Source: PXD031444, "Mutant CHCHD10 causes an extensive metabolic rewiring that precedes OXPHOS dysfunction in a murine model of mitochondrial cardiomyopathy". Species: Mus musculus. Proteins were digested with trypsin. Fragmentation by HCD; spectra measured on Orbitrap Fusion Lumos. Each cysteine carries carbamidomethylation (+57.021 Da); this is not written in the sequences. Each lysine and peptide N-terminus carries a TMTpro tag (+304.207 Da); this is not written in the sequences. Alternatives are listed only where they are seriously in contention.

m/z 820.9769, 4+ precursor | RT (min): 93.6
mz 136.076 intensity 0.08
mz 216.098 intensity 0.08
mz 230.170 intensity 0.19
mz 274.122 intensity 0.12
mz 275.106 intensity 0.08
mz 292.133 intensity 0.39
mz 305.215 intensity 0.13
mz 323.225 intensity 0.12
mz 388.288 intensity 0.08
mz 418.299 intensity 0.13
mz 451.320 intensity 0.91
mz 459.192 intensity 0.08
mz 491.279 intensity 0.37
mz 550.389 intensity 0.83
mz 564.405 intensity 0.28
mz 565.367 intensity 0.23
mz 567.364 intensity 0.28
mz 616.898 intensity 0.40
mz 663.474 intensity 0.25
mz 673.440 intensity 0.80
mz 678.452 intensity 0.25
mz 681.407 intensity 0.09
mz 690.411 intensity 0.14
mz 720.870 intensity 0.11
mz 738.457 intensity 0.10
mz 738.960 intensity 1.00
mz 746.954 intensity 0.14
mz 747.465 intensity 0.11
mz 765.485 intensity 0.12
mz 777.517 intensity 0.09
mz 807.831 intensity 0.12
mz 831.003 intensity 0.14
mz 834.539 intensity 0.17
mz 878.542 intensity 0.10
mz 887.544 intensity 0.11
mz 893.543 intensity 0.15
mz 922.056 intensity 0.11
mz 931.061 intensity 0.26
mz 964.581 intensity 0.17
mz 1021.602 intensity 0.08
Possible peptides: {"ADPIKVLMPSLSPTMEQGNIVK": "secure"}
Mods: only the fixed ones | Precursor error: +0.9 ppm | Share of listed intensity explained: 65% | Bonds covered: 13 of 21 | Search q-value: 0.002 | Protein match: Pyruvate dehydrogenase protein X component, mitochondrial (Pdhx, Q8BKZ9) | Position in protein: 54-75 | Protein's organism: Mus musculus
Peak identities:
y1	451.32
y2	550.39
y3	663.47
y4	777.52
y5	834.54
b2	491.28
b5++	567.36
b6++	616.90
b7++	673.44
b8++	738.96
b10++	831.00
b11++	887.54
b12++	931.06
b11-H2O++	878.54
b12-H2O++	922.06
b14-NH3++	1021.60
internal PTME	459.19
whole tag	305.22